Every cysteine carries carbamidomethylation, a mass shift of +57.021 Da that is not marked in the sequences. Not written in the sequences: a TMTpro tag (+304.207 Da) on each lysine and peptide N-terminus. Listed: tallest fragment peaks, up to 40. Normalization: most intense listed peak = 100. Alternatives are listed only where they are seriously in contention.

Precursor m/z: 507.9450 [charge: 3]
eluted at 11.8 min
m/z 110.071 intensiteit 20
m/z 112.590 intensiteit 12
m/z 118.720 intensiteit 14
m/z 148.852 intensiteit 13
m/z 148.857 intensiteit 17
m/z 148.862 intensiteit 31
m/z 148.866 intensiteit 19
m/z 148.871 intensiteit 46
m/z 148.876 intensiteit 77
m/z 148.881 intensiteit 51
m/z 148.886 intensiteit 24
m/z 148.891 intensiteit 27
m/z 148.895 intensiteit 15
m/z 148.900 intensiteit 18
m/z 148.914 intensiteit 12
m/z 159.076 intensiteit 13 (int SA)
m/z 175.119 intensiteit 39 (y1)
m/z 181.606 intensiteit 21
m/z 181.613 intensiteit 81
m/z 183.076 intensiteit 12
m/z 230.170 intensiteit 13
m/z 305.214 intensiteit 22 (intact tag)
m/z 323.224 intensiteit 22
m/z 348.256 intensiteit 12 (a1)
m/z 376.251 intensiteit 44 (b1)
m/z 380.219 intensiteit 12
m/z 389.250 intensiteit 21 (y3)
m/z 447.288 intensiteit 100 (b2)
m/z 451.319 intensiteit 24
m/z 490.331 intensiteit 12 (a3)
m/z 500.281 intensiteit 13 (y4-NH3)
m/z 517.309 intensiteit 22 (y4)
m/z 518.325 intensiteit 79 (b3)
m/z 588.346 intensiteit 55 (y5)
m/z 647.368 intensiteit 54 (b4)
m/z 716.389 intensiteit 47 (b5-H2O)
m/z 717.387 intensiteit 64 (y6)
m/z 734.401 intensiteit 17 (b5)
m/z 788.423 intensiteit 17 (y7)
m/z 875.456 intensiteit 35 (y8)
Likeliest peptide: AAAESAEAQTIR
P(correct): 99%
Mods: only the fixed ones | Elemental formula: C57[13C]7H109N17[15N]2O23 | Calculated monoisotopic mass: 1520.8119 Da | Precursor mass error: +0.8 ppm | Intensity explained: 53% | Backbone bonds with an ion: 10 of 11 | Source protein: TOX high mobility group box family member 3 (TOX3, O15405) | Position in protein: 330-341 | Protein's organism: Homo sapiens | Stretches of unproven order: T10-I11

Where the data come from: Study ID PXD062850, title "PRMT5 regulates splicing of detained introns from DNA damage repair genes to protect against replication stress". The sample material stems from Homo sapiens. Sample details: material: Merkel cell carcinoma cells. Enzyme: trypsin. For these measurements the instrument was Orbitrap Eclipse and fragmentation was done by HCD.